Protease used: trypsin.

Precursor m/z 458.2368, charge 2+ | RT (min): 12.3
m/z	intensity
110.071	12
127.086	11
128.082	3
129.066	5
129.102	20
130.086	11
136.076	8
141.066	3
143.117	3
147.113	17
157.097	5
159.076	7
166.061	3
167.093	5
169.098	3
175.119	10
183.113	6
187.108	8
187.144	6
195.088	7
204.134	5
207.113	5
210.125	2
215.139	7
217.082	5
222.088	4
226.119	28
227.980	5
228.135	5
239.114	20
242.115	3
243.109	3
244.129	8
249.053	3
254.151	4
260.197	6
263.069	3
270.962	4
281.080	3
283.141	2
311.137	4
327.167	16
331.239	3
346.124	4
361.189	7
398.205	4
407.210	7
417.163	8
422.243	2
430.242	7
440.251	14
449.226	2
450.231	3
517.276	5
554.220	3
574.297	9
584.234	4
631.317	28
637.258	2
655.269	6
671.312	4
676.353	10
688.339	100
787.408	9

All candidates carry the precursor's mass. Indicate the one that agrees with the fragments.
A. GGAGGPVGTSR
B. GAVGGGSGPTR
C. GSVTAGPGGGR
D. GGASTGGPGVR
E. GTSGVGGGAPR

B, which is GAVGGGSGPTR. The b and y ions that match come to 2 for A, 9 for B, 2 for C, 1 for D and 2 for E.

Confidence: secure
Fragment matches: 175.119 (y1), 430.242 (y4), 517.276 (y5), 574.297 (y6), 631.317 (y7), 688.339 (y8), 787.408 (y9), 129.066 (b2), 228.135 (b3), 671.312 (y8-NH3), 210.125 (b3-H2O), 242.115 (internal SGP)